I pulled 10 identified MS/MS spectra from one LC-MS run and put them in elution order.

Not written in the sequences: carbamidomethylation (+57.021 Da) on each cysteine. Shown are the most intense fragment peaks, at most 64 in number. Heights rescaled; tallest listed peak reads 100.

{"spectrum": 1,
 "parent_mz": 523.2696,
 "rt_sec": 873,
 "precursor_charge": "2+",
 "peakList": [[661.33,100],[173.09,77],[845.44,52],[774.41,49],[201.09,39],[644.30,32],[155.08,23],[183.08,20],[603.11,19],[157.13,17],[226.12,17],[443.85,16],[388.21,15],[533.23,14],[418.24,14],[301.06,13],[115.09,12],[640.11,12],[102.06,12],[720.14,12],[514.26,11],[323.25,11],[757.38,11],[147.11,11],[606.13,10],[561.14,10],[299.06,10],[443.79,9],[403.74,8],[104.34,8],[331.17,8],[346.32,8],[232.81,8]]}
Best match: EAALNERDK
Estimated probability: 99%
Calculated mass: 1044.5200 Da
Marked peaks:
ion	m/z
y1	147.11
y3	418.24
y5	661.33
y5 2+	331.17
y6	774.41
y7	845.44
b2	201.09
y5-NH3	644.30
y6-NH3	757.38
b2-H2O	183.08
a1	102.06
a2	173.09
p-H2O 2+	514.26

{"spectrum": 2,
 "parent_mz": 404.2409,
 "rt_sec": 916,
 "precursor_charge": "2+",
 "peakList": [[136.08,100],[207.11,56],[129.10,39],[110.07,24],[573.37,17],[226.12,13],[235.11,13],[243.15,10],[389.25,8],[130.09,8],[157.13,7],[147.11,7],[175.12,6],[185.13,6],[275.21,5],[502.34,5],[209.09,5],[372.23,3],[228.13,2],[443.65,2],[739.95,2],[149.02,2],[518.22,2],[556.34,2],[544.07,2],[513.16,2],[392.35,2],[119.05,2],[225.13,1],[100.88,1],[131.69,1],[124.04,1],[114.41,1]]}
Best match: AYAINKK
Estimated probability: 99%
Calculated mass: 806.4650 Da
Marked peaks:
ion	m/z
y1	147.11
y2	275.21
y3	389.25
y4	502.34
y5	573.37
b2	235.11
y1-H2O	129.10
y1-NH3	130.09
y3-NH3	372.23
y5-NH3	556.34
a2	207.11
int. AI-CO	157.13
int. AI	185.13
int. IN	228.13
int. NK	243.15
imm Y	136.08

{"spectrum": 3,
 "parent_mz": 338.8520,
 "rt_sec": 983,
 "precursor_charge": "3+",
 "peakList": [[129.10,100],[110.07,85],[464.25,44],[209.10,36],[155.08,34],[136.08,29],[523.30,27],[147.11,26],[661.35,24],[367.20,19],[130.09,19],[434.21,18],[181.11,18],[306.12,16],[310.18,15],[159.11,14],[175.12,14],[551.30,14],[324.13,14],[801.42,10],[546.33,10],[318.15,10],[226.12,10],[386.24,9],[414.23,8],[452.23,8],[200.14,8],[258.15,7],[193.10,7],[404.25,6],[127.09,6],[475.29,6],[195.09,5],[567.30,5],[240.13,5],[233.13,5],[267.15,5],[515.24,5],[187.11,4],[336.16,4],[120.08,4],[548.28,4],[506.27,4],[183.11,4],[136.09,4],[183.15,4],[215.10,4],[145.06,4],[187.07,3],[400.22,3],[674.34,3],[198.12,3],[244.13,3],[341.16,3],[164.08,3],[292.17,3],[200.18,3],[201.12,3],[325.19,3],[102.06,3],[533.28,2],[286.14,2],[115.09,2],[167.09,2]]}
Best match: HADKVPGYK
Estimated probability: 99%
Calculated mass: 1013.5294 Da
Marked peaks:
ion	m/z
y1	147.11
y2	310.18
y3	367.20
y4	464.25
b2	209.10
b3	324.13
b4	452.23
b5	551.30
y1-H2O	129.10
y1-NH3	130.09
y2-H2O	292.17
b3-H2O	306.12
b4-H2O	434.21
b5-H2O	533.28
b5-H2O 2+	267.15
a2	181.11
a5	523.30
int. PG-CO	127.09
int. PG	155.08
int. AD	187.07
int. DK	244.13
int. PGY	318.15
int. ADKV	414.23
imm H	110.07
imm Y	136.08

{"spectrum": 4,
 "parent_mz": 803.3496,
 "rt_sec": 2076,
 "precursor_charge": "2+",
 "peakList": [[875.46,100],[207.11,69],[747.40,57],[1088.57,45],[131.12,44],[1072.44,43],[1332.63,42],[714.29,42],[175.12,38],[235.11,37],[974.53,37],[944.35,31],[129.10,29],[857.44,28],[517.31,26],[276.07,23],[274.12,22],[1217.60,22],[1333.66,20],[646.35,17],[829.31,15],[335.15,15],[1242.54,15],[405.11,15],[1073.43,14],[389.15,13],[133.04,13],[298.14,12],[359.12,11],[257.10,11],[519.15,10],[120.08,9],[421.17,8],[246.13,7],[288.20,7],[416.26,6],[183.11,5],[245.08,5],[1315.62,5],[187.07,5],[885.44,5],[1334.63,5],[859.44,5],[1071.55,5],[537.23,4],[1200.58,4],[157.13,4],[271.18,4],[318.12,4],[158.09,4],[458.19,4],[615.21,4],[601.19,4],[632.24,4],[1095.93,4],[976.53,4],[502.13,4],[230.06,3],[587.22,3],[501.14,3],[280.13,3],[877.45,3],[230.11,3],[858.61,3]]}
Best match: SFEGIKDDSYECR
Estimated probability: 99%
Calculated mass: 1604.6777 Da
Marked peaks:
ion	m/z
y1	175.12
y2	335.15
y5	714.29
y6	829.31
y7	944.35
y8	1072.44
y10	1242.54
b2	235.11
b4	421.17
y1-NH3	158.09
y2-NH3	318.12
a2	207.11
imm F	120.08
imm C(cam)	133.04
Probable second peptide in the scan: LCDENVQTETQLR (2+), giving b2 274.12, y2 288.20, b3 389.15, y3 416.26, y4 517.31, y5 646.35, y6 747.40, y7 875.46, y8 974.53, y9 1088.57, y11 1332.63

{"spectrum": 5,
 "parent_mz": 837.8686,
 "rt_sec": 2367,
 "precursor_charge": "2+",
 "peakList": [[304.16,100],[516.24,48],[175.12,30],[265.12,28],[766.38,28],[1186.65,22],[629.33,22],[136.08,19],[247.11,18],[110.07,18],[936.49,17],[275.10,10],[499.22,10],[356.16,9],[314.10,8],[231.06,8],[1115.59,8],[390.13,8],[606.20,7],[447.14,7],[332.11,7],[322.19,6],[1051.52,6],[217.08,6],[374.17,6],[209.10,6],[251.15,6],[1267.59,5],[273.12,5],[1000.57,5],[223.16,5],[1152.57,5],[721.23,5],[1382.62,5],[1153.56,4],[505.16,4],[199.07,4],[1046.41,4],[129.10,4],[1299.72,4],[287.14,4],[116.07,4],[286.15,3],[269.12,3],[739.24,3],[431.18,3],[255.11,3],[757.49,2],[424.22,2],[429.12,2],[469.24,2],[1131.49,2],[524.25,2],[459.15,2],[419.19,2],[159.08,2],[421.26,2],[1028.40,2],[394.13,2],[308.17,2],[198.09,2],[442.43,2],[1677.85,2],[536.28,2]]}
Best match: EYDDTDVAHLPDER
Estimated probability: 99%
Calculated mass: 1673.7169 Da
Marked peaks:
ion	m/z
y1	175.12
y2	304.16
y3	419.19
y4	516.24
y5	629.33
y6	766.38
y8	936.49
y9	1051.52
y10	1152.57
y11	1267.59
y12	1382.62
b6	739.24
b9	1046.41
y2-H2O	286.15
y2-NH3	287.14
y4-NH3	499.22
b2-H2O	275.10
b3-H2O	390.13
b4-H2O	505.16
b5-H2O	606.20
b6-H2O	721.23
b9-H2O	1028.40
a2	265.12
int. DT-H2O	199.07
int. AH	209.10
int. DT	217.08
int. HL-CO	223.16
int. DD	231.06
int. HL	251.15
int. VAH	308.17
int. DDT-H2O	314.10
int. AHL	322.19
int. DDT	332.11
int. YDD	394.13
int. VAHL	421.26
int. DTDV	431.18
int. DDTD	447.14
imm H	110.07
imm Y	136.08

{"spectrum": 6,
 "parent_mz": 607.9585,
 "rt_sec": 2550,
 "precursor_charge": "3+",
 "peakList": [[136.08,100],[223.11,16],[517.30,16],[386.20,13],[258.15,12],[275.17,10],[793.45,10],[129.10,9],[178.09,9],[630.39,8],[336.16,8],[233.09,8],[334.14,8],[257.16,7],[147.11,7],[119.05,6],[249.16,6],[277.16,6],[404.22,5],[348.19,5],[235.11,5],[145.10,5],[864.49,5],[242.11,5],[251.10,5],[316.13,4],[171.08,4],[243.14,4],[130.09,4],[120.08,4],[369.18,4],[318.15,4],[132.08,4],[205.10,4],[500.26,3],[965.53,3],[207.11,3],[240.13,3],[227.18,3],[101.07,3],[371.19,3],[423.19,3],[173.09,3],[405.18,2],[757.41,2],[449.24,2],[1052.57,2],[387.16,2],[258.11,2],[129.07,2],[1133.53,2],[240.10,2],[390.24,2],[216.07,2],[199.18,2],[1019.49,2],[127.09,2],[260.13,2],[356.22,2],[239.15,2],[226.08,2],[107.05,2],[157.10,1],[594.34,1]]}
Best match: NQYVSPNDFYQYRK
Estimated probability: 90%
Calculated mass: 1820.8482 Da
Marked peaks:
ion	m/z
y1	147.11
y4	594.34
y5	757.41
y7	1019.49
y8	1133.53
y1-H2O	129.10
y1-NH3	130.09
b2-NH3	226.08
imm Q	101.07
imm F	120.08
imm Y	136.08
Probable second peptide in the scan: YSTAYILEQK (2+), giving b2 251.10, y2 275.17, y3 404.22, b4 423.19, y4 517.30, y5 630.39, y6 793.45, y8 965.53, y9 1052.57

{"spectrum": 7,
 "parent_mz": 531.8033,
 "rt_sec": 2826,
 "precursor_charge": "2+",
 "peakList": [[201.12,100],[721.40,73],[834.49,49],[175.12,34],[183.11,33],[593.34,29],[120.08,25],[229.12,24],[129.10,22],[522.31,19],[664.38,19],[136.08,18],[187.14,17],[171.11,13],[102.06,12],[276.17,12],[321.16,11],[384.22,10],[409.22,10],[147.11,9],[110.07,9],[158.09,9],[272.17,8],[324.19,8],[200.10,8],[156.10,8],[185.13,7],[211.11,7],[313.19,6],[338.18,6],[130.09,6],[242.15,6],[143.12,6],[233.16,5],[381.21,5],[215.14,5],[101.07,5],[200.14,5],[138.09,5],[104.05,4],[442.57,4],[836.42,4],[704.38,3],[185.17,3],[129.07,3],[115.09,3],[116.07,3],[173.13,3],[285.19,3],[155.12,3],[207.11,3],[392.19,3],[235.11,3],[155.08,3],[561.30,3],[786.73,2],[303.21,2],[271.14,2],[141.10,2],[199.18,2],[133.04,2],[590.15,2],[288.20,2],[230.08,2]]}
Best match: EVLGAALAYR
Estimated probability: 99%
Calculated mass: 1061.5869 Da
Marked peaks:
ion	m/z
y1	175.12
y2	338.18
y3	409.22
y4	522.31
y5	593.34
y6	664.38
y7	721.40
y8	834.49
b2	229.12
y1-NH3	158.09
y2-NH3	321.16
y3-NH3	392.19
y7-NH3	704.38
b2-H2O	211.11
b3-H2O	324.19
b4-H2O	381.21
a1	102.06
a2	201.12
int. GA-CO	101.07
int. GA	129.07
int. LG-CO	143.12
int. LG	171.11
int. AL	185.13
int. GAA	200.10
int. AY-CO	207.11
int. AY	235.11
int. LGA	242.15
int. LGAA	313.19
imm Y	136.08

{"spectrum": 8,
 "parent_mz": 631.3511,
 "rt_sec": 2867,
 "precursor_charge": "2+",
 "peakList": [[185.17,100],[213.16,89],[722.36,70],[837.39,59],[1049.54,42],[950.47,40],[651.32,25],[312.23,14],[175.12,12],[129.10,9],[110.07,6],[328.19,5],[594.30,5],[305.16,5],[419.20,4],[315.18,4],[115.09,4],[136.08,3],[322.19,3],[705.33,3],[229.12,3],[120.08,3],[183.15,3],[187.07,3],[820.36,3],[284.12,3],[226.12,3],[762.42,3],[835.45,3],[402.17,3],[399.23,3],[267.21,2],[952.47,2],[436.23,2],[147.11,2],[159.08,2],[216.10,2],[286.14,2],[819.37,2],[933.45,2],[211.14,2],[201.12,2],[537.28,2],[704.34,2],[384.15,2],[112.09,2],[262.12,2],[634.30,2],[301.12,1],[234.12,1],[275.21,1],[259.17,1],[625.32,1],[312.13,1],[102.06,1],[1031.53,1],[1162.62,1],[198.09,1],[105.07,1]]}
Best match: VIVIDAGGTNFR
Estimated probability: 99%
Calculated mass: 1260.6826 Da
Marked peaks:
ion	m/z
y1	175.12
y2	322.19
y3	436.23
y4	537.28
y5	594.30
y6	651.32
y7	722.36
y8	837.39
y9	950.47
y10	1049.54
y11	1162.62
b2	213.16
b3	312.23
y2-NH3	305.16
y6-NH3	634.30
y7-H2O	704.34
y7-NH3	705.33
y8-H2O	819.37
y8-NH3	820.36
y9-NH3	933.45
y10-H2O	1031.53
a2	185.17
int. GT	159.08
int. DA	187.07
int. TN-H2O	198.09
int. ID-CO	201.12
int. TN	216.10
int. ID	229.12
int. NF-CO	234.12
int. NF	262.12
int. DAGG	301.12
int. VID	328.19
int. VIDA	399.23
imm R-NH3	112.09
imm F	120.08

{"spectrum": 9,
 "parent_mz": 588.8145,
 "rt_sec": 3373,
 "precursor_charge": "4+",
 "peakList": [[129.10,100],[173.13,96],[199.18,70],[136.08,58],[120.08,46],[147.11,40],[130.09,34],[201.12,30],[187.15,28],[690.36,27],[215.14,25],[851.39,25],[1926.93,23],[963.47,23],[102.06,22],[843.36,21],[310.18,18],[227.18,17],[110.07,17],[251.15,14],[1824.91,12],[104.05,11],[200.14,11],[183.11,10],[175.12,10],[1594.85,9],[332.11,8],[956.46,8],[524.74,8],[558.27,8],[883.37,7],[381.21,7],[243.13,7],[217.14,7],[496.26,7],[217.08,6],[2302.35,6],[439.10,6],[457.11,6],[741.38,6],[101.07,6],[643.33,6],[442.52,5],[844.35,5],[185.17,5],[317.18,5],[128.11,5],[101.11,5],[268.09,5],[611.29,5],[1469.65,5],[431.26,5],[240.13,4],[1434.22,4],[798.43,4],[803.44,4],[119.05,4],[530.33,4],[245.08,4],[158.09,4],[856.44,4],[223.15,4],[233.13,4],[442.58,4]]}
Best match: LLSLTDDIKEREQSLTEAYK
Estimated probability: 90%
Calculated mass: 2351.2220 Da
Marked peaks:
ion	m/z
y1	147.11
y2	310.18
y3	381.21
y12 2+	741.38
y13	1594.85
y15	1824.91
y16 2+	963.47
b2	227.18
y1-H2O	129.10
y1-NH3	130.09
a2	199.18
int. TDD	332.11
imm Q	101.07
imm K	101.11
imm E	102.06
imm Y	136.08

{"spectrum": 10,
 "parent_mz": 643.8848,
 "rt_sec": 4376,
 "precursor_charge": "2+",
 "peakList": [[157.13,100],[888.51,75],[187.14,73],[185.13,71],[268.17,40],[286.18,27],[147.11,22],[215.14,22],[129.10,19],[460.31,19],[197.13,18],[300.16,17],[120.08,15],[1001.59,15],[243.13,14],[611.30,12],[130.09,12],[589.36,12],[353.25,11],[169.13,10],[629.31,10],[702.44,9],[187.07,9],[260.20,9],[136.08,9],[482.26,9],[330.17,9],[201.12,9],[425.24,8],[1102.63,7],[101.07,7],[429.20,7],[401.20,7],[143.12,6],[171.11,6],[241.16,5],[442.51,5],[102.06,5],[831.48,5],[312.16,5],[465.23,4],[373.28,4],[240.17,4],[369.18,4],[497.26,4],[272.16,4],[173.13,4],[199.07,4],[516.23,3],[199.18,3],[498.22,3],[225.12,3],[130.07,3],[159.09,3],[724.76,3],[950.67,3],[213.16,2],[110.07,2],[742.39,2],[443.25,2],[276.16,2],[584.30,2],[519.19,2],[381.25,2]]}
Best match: ALTLGELESLIK
Estimated probability: 99%
Calculated mass: 1285.7493 Da
Marked peaks:
ion	m/z
y1	147.11
y2	260.20
y3	373.28
y4	460.31
y5	589.36
y6	702.44
y7	831.48
y8	888.51
y9	1001.59
y10	1102.63
b2	185.13
b3	286.18
y1-H2O	129.10
y1-NH3	130.09
b3-H2O	268.17
b4-H2O	381.25
a2	157.13
int. LG-CO	143.12
int. LG	171.11
int. SL-CO	173.13
int. GE	187.07
int. LT-CO	187.14
int. LT-H2O	197.13
int. SL	201.12
int. LT	215.14
int. EL-H2O	225.12
int. EL	243.13
int. TLG	272.16
int. LGE	300.16
int. LES-H2O	312.16
int. LES	330.17
int. TLGE	401.20
int. GELE	429.20
int. LESL	443.25
imm E	102.06

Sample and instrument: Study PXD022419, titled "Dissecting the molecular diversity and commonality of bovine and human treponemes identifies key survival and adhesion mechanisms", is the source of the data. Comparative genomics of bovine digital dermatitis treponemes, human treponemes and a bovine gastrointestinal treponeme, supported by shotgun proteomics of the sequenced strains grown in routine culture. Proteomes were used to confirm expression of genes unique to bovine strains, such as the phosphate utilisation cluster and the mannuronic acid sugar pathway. Sample details: material: cell pellet. The proteins had been digested by trypsin. For these measurements the instrument was Q Exactive.